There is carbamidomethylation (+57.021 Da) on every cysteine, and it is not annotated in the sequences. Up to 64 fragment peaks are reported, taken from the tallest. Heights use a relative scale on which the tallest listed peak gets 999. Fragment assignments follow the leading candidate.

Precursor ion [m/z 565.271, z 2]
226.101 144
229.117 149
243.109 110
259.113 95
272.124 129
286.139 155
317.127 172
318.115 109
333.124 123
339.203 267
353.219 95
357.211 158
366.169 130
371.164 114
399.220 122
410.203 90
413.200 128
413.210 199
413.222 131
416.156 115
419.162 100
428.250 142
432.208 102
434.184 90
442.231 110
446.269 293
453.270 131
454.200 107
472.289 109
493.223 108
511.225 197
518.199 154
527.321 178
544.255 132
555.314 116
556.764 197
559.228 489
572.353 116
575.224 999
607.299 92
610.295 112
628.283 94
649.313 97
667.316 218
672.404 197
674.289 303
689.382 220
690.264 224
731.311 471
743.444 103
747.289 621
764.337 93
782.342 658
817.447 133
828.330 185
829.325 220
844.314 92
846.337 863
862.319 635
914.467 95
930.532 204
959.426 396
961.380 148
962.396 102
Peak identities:
243.109 y2+ +SH
371.164 y3+ +Q
518.199 y4+ +M(ox)
575.224 y5+ +G
674.289 y6+ +V
731.311 y7+ +G
846.337 y8+ +D
959.426 y9+ +L
399.220 b4+
555.314 b6+ +GV
454.200 y4-CH4SO+
511.225 y5-CH4SO+
610.295 y6-CH4SO+
667.316 y7-CH4SO+
782.342 y8-CH4SO+
828.330 y8-H2O+
829.325 y8-NH3+
556.764 precursor-NH3++
272.124 int DGV
286.139 int LDG
333.124 int GM(ox)Q
Best hit: GLLDGVGM(ox)QSH
P(correct): 99%
Modified residues: oxidation on M8
Chemical formula: C46H76N14O17S
Share of listed intensity explained: 45%
Bond coverage: 8 of 10
Protein: Beta-xylanase (Cthe_0912, A3DDW7)
Location: 418-428
Residues the ladder does not order: G1-L2, S10-H11

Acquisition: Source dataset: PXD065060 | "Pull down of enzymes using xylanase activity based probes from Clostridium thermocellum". Organism(s): Acetivibrio thermocellus DSM 2360. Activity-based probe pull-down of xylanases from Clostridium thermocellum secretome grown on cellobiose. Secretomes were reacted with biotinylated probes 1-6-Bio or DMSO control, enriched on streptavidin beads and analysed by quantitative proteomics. Experimental condition: strain: DSM 2360; material: secretome; medium: MTC medium with cellobiose. The digest was prepared with trypsin. The data come from timsTOF HT.